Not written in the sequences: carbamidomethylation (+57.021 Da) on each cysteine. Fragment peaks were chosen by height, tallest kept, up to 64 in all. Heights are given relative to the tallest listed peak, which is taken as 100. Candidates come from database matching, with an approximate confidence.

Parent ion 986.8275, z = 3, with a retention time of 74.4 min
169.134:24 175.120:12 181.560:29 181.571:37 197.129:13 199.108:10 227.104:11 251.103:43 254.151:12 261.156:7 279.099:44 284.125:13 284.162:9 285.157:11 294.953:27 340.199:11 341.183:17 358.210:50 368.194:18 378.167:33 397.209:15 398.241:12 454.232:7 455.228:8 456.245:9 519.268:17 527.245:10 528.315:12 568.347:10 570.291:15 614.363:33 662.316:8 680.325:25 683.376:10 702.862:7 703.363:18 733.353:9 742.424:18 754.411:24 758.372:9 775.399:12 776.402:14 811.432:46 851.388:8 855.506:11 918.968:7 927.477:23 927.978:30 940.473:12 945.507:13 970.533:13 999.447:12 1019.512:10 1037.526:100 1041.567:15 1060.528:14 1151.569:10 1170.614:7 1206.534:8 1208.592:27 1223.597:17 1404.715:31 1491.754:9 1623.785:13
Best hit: DYVLNK[Acetyl]K[Acetyl]DYIMSPVGNPEGPEK[Acetyl]PNK
Certainty: very likely, 90%
Chemical formula: C132H204N32O43S; Bond coverage: 17 of 24; Protein match: Fructose-bisphosphate aldolase (FBA1, P14540); Organism: Saccharomyces cerevisiae; Residues the ladder does not order: D1-Y2, L4-K6, I10-M11, P13-V14, P20-E21, N24-K25
Marked peaks:
169.134 24 int(PV-CO)
175.120 12 ?
181.560 29 ?
181.571 37 ?
197.129 13 int(PV)
199.108 10 int(PE-CO)
227.104 11 int(PE)
251.103 43 a2
254.151 12 int(PVG)
261.156 7 y2
279.099 44 b2
284.125 13 int(PEG)
284.162 9 int(SPV)
285.157 11 int(NK[Acetyl])
294.953 27 ?
340.199 11 y3-H2O
341.183 17 y3-NH3
358.210 50 y3
368.194 18 int(PVGN)
378.167 33 b3
397.209 15 int(PEK[Acetyl])
398.241 12 int(LNK[Acetyl])
454.232 7 int(GPEK[Acetyl])
455.228 8 ?
456.245 9 int(K[Acetyl]K[Acetyl]D)
519.268 17 y9^2
527.245 10 ?
528.315 12 y4
568.347 10 int(LNK[Acetyl]K[Acetyl])
570.291 15 int(NK[Acetyl]K[Acetyl]D)
614.363 33 ?
662.316 8 ?
680.325 25 int(PEGPEK[Acetyl])
683.376 10 ?
702.862 7 y13^2
703.363 18 ?
733.353 9 ?
742.424 18 ?
754.411 24 y6
758.372 9 b6-NH3
775.399 12 b6
776.402 14 ?
811.432 46 y7
851.388 8 ?
855.506 11 ?
918.968 7 ?
927.477 23 ?
927.978 30 ?
940.473 12 y8
945.507 13 b7
970.533 13 ?
999.447 12 ?
1019.512 10 y9-H2O
1037.526 100 y9
1041.567 15 ?
1060.528 14 b8
1151.569 10 y10
1170.614 7 ?
1206.534 8 ?
1208.592 27 y11
1223.597 17 b9
1404.715 31 y13
1491.754 9 y14
1623.785 13 ?

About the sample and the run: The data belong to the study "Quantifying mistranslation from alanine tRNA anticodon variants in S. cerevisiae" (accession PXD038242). This one is from Saccharomyces cerevisiae. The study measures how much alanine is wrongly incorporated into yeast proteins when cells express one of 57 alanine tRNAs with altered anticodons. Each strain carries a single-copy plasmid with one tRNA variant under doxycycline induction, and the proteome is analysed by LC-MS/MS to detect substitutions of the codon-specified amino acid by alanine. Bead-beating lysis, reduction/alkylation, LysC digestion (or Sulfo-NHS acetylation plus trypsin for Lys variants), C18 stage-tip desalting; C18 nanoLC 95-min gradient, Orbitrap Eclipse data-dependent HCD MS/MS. The sample: material: cells; medium: medium lacking leucine and uracil. Protease: trypsin. Spectra were recorded on Orbitrap Eclipse using HCD fragmentation.